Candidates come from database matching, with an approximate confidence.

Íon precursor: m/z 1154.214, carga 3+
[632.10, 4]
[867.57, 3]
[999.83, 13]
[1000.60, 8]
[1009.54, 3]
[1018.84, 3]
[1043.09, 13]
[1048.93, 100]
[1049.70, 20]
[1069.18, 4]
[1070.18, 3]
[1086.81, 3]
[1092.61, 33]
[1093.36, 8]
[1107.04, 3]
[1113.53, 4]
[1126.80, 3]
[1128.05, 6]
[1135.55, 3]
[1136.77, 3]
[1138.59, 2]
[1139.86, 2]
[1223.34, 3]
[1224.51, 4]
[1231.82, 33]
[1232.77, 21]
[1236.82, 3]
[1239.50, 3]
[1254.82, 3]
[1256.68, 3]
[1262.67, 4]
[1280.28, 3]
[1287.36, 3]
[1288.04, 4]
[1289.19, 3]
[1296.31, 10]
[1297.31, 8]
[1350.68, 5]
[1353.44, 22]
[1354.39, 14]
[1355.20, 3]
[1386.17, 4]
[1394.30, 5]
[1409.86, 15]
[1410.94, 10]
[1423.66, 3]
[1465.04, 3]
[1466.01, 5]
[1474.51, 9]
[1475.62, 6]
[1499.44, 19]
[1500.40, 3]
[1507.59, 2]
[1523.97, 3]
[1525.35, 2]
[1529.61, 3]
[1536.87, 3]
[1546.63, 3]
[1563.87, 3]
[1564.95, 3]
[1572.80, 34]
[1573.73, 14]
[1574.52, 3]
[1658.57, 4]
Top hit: VSMPVELNEPLNTLQHLC(+57.02)EEMEYSELLDK
Confidence: 90%
Modified residues: carbamidomethylation on C18; Monoisotopic mass: 3459.6248 Da; Matched intensity: 43%; From protein: Oxysterol-binding protein-related protein 6 (Osbpl6, Q8BXR9); Neutral mass: 3459.620 Da
Peaks accounted for: y7 at 867.57 | y26+++ at 1048.93 | y27+++ at 1092.61 | y18++ at 1126.80 | y20++ at 1231.82 | y10-NH3 at 1239.50 | y10 at 1256.68 | y21++ at 1296.31 | y22++ at 1353.44 | y23++ at 1409.86 | y24++ at 1474.51 | y25++ at 1523.97

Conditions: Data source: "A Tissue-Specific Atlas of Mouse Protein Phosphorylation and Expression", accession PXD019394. The sample comes from Mus musculus. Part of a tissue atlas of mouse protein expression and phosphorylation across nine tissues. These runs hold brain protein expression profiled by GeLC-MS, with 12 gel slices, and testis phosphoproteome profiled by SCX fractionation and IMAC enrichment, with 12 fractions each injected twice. Sample details: run type: fraction series; material: brain; extract: whole proteome, in-gel tryptic digest; fraction: 5. Digestion was done with trypsin. Tandem mass spectra were obtained on LTQ Orbitrap by means of CID fragmentation. MS2 resolution: low (0.5 m/z tolerance).